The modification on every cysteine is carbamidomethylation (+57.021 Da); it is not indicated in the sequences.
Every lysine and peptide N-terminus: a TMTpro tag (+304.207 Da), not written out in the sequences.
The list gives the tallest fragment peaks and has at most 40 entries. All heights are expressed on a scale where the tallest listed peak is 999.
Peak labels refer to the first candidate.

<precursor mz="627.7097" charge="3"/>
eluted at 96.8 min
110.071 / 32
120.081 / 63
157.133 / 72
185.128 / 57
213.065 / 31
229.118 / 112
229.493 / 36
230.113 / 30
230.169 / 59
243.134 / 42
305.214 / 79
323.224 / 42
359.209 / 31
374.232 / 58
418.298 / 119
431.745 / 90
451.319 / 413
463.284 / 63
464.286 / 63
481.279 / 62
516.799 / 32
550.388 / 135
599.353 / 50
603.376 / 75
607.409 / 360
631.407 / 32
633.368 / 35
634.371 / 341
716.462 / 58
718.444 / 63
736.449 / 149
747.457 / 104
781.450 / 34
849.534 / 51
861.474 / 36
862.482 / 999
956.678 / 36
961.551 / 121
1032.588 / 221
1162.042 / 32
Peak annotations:
- 157.133: AL-CO internal
- 185.128: AL internal
- 229.118: ID internal
- 243.134: EI internal
- 305.214: tag ion
- 418.298: b1+
- 451.319: y1+
- 550.388: y2+
- 607.409: y3+
- 634.371: b3+
- 718.444: y4-H2O+
- 736.449: y4+
- 747.457: b4+
- 849.534: y5+
- 862.482: b5+
- 961.551: b6+
- 1032.588: b7+
Proposed sequence: LSEIDVALEGVK, secure
Molecular formula: C72[13C]14H147N15[15N]4O26
Cleavages seen: 10 of 11
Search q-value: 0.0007
Protein's organism: Homo sapiens
Neutral mass: 1880.107 Da

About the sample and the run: The specimen is from Homo sapiens. For digestion, trypsin was used. Recorded with HCD fragmentation (instrument: Orbitrap Exploris 480).